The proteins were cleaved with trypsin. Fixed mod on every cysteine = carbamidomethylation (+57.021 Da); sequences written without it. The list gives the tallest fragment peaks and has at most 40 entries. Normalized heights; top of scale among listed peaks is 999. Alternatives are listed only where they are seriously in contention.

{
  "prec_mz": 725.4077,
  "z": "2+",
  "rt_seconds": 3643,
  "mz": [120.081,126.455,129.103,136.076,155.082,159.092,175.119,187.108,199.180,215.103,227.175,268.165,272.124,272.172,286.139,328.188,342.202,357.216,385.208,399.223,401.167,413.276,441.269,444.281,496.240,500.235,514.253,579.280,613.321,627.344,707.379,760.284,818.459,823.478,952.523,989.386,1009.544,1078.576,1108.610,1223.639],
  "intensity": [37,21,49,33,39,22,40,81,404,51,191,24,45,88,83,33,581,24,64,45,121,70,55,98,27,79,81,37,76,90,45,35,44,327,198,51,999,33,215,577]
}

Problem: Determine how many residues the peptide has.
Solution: A total of 14 residues.

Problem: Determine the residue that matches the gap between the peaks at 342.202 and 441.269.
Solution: They sit 99.067 apart, and that matches valine (V) (residue mass 99.068).

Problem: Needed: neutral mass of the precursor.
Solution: In daltons, 1448.801, from (m/z − 1.00728) × 2.

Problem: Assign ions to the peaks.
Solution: 175.119 = y1 | 272.172 = y2 | 823.478 = y8 | 952.523 = y9 | 1009.544 = y10 | 1108.610 = y11 | 1223.639 = y12 | 227.175 = b2 | 342.202 = b3 | 441.269 = b4 | 707.379 = y7-NH3 | 199.180 = a2 | 413.276 = a4 | 155.082 = internal PG | 187.108 = internal DV-CO | 215.103 = internal DV | 272.124 = internal DVG | 286.139 = internal VGE | 328.188 = internal IDV | 385.208 = internal IDVG | 401.167 = internal DVGE

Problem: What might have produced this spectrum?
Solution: LIDVGEVPGNLAPR (99%)